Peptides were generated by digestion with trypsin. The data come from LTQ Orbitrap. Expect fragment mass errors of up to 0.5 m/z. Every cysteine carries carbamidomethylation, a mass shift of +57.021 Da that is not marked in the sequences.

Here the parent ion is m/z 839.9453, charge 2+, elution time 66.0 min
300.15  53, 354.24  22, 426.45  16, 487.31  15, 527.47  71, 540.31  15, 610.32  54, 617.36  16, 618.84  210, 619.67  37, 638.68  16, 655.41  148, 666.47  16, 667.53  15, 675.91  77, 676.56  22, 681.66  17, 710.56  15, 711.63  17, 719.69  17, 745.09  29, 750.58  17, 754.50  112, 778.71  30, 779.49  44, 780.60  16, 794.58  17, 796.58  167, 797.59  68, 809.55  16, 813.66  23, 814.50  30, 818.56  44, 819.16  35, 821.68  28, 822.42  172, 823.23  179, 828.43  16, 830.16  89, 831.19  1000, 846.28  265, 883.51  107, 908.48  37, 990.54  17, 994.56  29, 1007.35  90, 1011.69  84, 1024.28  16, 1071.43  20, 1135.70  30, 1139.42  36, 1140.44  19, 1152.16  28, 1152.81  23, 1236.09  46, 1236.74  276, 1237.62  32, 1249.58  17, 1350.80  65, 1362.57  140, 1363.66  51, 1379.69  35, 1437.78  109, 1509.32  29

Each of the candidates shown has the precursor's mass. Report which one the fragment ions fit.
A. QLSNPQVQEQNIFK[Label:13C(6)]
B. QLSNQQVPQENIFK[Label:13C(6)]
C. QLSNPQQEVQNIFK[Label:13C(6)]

Result: C, QLSNPQQEVQNIFK[Label:13C(6)].

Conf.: firm
Peak assignments:
300.15,y2
527.47,y4
540.31,b5
618.84,y10(2+)
655.41,y5
675.91,y11(2+)
754.50,y6
779.49,b7-NH3
780.60,b7-NH3 13C
796.58,b7
797.59,b7 13C
831.19,precursor-H2O(2+)
883.51,y7
908.48,b8-NH3
994.56,y8-NH3
1011.69,y8
1135.70,b10-NH3
1152.81,b10
1236.74,y10
1237.62,y10 13C
1350.80,y11
1362.57,b12-NH3
1363.66,b12-NH3 13C
1379.69,b12
1437.78,y12